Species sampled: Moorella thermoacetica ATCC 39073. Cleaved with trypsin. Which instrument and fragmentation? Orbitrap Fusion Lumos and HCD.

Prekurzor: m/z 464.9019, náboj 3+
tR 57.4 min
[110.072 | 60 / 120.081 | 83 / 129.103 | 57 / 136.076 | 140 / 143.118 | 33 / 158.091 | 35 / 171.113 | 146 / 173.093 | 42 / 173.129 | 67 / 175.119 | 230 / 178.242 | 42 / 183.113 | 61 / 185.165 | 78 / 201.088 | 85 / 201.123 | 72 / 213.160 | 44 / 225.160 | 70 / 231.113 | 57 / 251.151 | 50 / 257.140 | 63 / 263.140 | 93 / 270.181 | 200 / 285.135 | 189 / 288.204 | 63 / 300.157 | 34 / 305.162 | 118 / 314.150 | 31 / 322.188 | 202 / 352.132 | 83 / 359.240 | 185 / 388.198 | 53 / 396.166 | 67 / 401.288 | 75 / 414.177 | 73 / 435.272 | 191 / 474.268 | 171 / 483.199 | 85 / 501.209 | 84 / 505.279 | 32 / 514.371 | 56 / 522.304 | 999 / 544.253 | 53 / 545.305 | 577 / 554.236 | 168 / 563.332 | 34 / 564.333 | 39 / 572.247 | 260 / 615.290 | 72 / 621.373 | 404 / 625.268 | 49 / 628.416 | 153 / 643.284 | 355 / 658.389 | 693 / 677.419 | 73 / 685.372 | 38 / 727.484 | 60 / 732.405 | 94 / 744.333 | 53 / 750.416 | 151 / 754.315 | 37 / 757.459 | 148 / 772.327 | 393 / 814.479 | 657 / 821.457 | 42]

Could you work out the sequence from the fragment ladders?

The precursor is at m/z 464.9019, its charge is 3+, and its neutral mass is 1391.684 Da.

y series read C-terminus first; origin at water plus a proton (19.018):
y1 175.119: +156.101 = R
y2 322.188: +147.069 = F
y3 435.272: +113.084 = L/I
y4 522.304: +87.032 = S
y5 621.373: +99.069 = V
y6 750.416: +129.043 = E
y7 821.457: +71.041 = A
The whole peptide (MH+) lies 571.23 above the last y ion, matching an unread stretch

b series, reading in from the N-terminus, initial value a proton (1.007):
b2 285.135: +284.128 = tentatively F + H, order unknown
b3 414.177: +129.042 = E
b4 501.209: +87.032 = S
b5 572.247: +71.038 = A
b6 643.284: +71.037 = A
b7 772.327: +129.043 = E

From these steps alone: [gap 284.128]ESAAEVSLFR. Each L may be isoleucine.

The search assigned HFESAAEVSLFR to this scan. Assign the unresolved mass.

284.128: HF, 284.127 by calculation
Its calculated mass is 1391.683 Da, and the precursor gives 1391.684.

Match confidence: secure
Peak labels:
y4	522.304
y5	621.373
b7	772.327
b6	643.284
b5	572.247
y1	175.119
y2	322.188
y3	435.272
b2	285.135
b5-H2O	554.236
y6	750.416
y2-NH3	305.162
y6-H2O	732.405
int(AE)	201.088
b4-H2O	483.199
b4	501.209
imm(F)	120.081
b3	414.177
a6	615.290
int(SL)	201.123
b3-H2O	396.166
int(SL-CO)	173.129
a2	257.140
int(SL-H2O)	183.113
imm(H)	110.072
a7	744.333
a5	544.253
b6-H2O	625.268
y7	821.457
int(AE-CO)	173.093
b7-H2O	754.315
y1-NH3	158.091
int(AEV)	300.157
y4-NH3	505.279
Likely also present: IGVLADIAR (2+, m/z 464.29): b2 171.113, b3 270.181, y3 359.240, y4 474.268, y5 545.305, y6 658.389, y7 757.459, y8 814.479